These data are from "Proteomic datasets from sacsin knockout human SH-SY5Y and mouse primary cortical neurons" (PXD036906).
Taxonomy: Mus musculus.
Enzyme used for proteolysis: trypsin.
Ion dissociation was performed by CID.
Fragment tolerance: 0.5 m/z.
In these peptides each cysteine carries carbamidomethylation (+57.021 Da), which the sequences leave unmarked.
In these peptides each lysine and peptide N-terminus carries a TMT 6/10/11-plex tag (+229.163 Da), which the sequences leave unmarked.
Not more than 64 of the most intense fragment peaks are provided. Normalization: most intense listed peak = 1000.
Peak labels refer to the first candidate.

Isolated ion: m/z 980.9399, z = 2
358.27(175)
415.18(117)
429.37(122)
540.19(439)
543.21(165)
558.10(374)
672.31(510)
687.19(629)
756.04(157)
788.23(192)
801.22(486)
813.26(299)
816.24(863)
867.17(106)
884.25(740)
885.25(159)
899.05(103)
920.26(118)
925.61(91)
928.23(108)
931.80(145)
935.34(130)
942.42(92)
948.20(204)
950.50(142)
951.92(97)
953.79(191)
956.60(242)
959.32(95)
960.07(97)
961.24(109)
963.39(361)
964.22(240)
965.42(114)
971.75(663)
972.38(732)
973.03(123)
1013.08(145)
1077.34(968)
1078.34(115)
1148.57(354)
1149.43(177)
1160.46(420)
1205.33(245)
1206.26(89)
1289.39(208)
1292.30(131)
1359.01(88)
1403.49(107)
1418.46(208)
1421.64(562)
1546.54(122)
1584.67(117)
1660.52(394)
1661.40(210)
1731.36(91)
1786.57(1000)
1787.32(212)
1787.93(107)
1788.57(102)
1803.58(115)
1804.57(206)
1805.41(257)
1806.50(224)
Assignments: [(415.18, "b(2)"), (540.19, "y(4)"), (543.21, "b(3)"), (672.31, "b(4)"), (756.04, "y(6)"), (801.22, "b(5)"), (813.26, "y(7)"), (867.17, "y(8)-NH3"), (884.25, "y(8)"), (885.25, "y(8) isotope"), (920.26, "a(6)"), (948.20, "b(6)"), (971.75, "p-H2O(2+)"), (1013.08, "y(9)"), (1077.34, "b(7)"), (1078.34, "b(7) isotope"), (1148.57, "b(8)"), (1149.43, "b(8) isotope"), (1160.46, "y(10)"), (1205.33, "b(9)"), (1206.26, "b(9) isotope"), (1289.39, "y(11)"), (1292.30, "b(10)"), (1403.49, "b(11)-H2O"), (1418.46, "y(12)"), (1421.64, "b(11)"), (1546.54, "y(13)"), (1584.67, "b(12)"), (1660.52, "y(14)"), (1661.40, "y(14) isotope"), (1786.57, "b(14)")]
Best hit: ANQEEFEAGSEYSDR
How sure: very high
PTMs: only the fixed ones
Theoretical neutral mass: 1959.8649 Da
Precursor mass error: +0.2 ppm
Intensity explained: 58%
Cleavages seen: 13 of 14
From protein: Immunoglobulin superfamily containing leucine-rich repeat protein 2 (Islr2, Q5RKR3)
Taxon: Mus musculus
Observed mass: 1959.865 Da